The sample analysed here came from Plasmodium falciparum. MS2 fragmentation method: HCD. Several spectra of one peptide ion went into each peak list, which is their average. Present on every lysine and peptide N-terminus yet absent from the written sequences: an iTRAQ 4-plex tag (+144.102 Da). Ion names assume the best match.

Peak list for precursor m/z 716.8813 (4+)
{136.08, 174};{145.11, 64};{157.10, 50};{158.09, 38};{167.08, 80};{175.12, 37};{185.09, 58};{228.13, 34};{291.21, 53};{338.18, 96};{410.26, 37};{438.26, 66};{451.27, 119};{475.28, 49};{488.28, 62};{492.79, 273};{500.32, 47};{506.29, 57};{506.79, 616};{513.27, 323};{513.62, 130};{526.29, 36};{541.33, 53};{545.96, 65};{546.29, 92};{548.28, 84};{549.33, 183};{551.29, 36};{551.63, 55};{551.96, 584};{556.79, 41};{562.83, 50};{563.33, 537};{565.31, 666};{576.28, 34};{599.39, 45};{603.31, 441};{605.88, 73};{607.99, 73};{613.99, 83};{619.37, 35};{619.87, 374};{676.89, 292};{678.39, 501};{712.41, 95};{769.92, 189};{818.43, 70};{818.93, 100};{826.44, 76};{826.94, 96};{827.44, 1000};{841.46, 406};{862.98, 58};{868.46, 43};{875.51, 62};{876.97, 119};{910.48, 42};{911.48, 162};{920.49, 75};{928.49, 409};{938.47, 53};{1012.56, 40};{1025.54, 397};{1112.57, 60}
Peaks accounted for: b12^2+ at 827.44, y4 at 565.31, b6^2+ at 506.79, b12^3+ at 551.96, b7^2+ at 563.33, y5 at 678.39, b4 at 603.31, y7 at 928.49, y6 at 841.46, y8 at 1025.54, b8^2+ at 619.87, y8^2+ at 513.27, b9^2+ at 676.89, b11^2+ at 769.92, immonium Y at 136.08, b11^3+ at 513.62, b13^2+ at 876.97, y3 at 451.27, b12-NH3^2+ at 818.93, y2 at 338.18, b10^2+ at 712.41, y4-NH3 at 548.28, b14^3+ at 613.99, internal SP-H2O at 167.08, b14^2+ at 920.49, b12-H2O^2+ at 818.43, b5^2+ at 438.26, cleaved tag at 145.11, b5 at 875.51, b3 at 488.28, y9 at 1112.57, internal SP at 185.09, internal SP-CO at 157.10, b10^3+ at 475.28, b13-NH3^2+ at 868.46, y7-H2O at 910.48, y9^2+ at 556.79, b6 at 1012.56, y1-NH3 at 158.09, internal KH at 410.26, y1 at 175.12, internal IN at 228.13
Potential peptides:
* ITEDKHLINADDVSPSYINLYR, probability 99%
Molecular formula: C122[13C]6H202N32[15N]2O40
Monoisotopic mass: 2863.4960 Da
Bonds covered: 19 of 21
Protein match: High molecular weight rhoptry protein 2 (RhopH2, C0H571)
Species: Plasmodium falciparum
Residues the ladder does not order: I1-E3